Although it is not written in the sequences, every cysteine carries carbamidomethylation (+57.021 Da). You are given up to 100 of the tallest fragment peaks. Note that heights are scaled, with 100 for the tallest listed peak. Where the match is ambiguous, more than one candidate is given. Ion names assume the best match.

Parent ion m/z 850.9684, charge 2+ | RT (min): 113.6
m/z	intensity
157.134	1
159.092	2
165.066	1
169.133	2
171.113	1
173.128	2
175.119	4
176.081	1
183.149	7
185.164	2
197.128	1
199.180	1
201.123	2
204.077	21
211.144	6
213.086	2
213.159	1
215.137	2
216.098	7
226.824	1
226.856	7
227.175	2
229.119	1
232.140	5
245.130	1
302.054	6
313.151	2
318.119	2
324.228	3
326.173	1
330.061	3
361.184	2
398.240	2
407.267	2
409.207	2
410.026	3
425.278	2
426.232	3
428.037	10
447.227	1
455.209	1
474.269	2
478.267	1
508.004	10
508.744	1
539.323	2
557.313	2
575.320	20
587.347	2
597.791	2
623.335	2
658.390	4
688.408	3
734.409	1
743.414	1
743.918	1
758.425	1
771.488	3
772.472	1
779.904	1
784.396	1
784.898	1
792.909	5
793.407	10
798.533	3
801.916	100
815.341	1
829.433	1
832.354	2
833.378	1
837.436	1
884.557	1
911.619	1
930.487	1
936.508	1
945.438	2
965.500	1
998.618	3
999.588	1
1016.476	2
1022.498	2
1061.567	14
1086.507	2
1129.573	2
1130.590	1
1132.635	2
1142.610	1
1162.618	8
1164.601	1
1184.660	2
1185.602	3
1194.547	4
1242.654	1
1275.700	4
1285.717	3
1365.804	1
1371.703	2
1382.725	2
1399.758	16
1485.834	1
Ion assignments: 478.267 (y4); 575.320 (y5 +P); 688.408 (y6 +L); 1061.567 (y9 +PFE); 1162.618 (y10 +T); 1275.700 (y11 +L); 1485.834 (y13 +PL); 743.414 (y13++); 216.098 (b2 +TN); 313.151 (b3 +P); 426.232 (b4 +L); 539.323 (b5 +L); 557.313 (y5-H2O); 734.409 (y13-H2O++); 409.207 (b4-NH3); 623.335 (b6-NH3); 398.240 (a4); 743.918 (y13++ iso1)
First choice: TNPLLTPFELPPFSK 99%
Formula: C82H125N17O22
Theoretical neutral mass: 1699.9185 Da
Mass error: +2.2 ppm
Share of listed intensity explained: 19%
Backbone bonds with an ion: 8 of 14
Species: Escherichia coli
Measured neutral mass: 1699.922 Da
Order taken from the database: T1-N2, P7-E9, P12-K15

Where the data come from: The analysed material came from Escherichia coli. Experimental condition: material: cells. The proteins were cleaved with trypsin. Fragmentation used: HCD.